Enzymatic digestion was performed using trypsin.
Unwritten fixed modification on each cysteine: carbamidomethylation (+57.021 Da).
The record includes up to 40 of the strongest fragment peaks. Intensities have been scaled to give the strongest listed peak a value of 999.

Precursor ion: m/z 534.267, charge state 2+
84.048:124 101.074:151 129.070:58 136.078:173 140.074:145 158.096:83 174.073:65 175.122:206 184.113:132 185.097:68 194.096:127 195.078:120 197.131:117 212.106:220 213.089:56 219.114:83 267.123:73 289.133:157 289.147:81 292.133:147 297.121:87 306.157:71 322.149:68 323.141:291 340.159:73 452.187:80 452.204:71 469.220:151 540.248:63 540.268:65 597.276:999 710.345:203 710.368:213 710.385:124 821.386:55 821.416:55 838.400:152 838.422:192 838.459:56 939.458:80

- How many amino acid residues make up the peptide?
  Residues: 9.

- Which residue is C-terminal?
  That is arginine (R).

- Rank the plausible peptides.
  QTQIGAYMR
Match confidence: 0.99

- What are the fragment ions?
  - 175.122: y1+
- 306.157: y2+
- 469.220: y3+
- 540.268: y4+
- 597.276: y5+
- 710.368: y6+
- 838.422: y7+
- 939.458: y8+
- 289.133: y2-NH3+
- 452.204: y3-NH3+
- 821.386: y7-NH3+
- 212.106: b2-H2O+
- 213.089: b2-NH3+
- 340.159: b3-H2O+
- 136.078: imm Y

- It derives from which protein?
  Tellurite resistance TerB family protein (HGK51_02250, A0ABD7CCJ5, Helicobacter pylori), residues 57 to 65; number of other genes with the same peptide: 6.

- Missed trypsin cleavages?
  None present.